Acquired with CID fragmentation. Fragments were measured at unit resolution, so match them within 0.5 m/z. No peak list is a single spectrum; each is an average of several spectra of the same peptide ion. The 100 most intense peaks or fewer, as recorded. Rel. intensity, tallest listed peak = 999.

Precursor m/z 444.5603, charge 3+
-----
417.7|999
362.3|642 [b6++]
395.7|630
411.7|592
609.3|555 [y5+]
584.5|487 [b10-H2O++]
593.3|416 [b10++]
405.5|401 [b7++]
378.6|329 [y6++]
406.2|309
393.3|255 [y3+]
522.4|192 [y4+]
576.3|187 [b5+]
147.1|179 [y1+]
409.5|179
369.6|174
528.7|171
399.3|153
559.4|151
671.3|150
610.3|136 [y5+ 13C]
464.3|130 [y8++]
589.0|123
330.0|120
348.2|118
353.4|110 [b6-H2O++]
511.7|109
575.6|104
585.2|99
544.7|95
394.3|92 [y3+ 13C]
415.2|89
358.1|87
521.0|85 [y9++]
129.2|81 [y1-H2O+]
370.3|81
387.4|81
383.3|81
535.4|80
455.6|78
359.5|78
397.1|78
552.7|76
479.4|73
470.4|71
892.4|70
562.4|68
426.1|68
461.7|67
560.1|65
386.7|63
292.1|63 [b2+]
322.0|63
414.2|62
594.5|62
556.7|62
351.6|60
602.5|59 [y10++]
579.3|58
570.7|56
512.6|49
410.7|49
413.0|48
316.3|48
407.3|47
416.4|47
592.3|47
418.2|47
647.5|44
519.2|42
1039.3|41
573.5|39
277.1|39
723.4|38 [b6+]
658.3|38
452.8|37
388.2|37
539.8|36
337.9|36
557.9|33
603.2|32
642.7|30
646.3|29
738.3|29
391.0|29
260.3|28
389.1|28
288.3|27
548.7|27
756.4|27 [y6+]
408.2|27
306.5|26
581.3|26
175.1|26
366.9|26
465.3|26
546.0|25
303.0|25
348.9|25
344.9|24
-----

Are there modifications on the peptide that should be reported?
Yes, this peptide carries oxidation on M6.

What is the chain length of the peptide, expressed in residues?
Length: 11 residues.

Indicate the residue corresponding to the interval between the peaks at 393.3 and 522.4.
The spacing of 129.1 matches glutamate (E), whose residue mass is 129.0.

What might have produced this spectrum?
  KYLGNM[Oxidation]SEFVK (99%)

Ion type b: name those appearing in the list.
b2, b5, b6, b7 and b10.

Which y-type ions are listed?
y1, y3, y4, y5, y6, y8, y9 and y10.